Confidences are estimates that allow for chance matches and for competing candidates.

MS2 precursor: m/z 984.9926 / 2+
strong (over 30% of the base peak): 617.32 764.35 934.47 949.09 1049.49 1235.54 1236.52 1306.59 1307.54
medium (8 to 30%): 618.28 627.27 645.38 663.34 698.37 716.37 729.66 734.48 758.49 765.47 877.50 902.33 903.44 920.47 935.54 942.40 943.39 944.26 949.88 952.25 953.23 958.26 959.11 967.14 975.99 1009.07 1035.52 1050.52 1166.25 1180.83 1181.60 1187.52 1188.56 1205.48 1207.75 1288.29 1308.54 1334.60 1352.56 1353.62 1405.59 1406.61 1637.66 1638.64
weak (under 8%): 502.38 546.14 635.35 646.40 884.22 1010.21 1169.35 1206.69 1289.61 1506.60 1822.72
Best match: VDFTTVAWDGIFN[Deamidated]GLNAK
How sure: 95%
Error: +3.9 ppm
Explained intensity: 70%
Bonds covered: 11 of 17
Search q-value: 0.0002
Observed mass: 1967.971 Da
Residues the ladder does not order: V1-T5, G14-L15, N16-A17
Labelled peaks:
* 502.38 = y5
* 546.14 = b5-H2O
* 617.32 = y6
* 635.35 = a6
* 645.38 = b6-H2O
* 646.40 = b6-H2O M+1
* 663.34 = b6
* 716.37 = b7-H2O
* 734.48 = b7
* 764.35 = y7
* 765.47 = y7 M+1
* 877.50 = y8
* 902.33 = b8-H2O
* 903.44 = b8-H2O M+1
* 920.47 = b8
* 934.47 = y9
* 975.99 = precursor-H2O^2+
* 1035.52 = b9
* 1049.49 = y10
* 1050.52 = y10 M+1
* 1187.52 = b11-H2O
* 1188.56 = b11-H2O M+1
* 1205.48 = b11
* 1235.54 = y11
* 1236.52 = y11 M+1
* 1289.61 = y12-NH3
* 1306.59 = y12
* 1307.54 = y12 M+1
* 1334.60 = b12-H2O
* 1352.56 = b12
* 1353.62 = b12 M+1
* 1405.59 = y13
* 1506.60 = b14-H2O
* 1637.66 = b15
* 1638.64 = b15 M+1
* 1822.72 = b17

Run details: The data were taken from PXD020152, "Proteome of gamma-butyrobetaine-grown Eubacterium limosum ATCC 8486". Material from Eubacterium limosum was analysed. Proteins were cut into peptides with trypsin. The mass spectrometer used for acquisition was Orbitrap Fusion. Expect fragment mass errors of up to 0.5 m/z.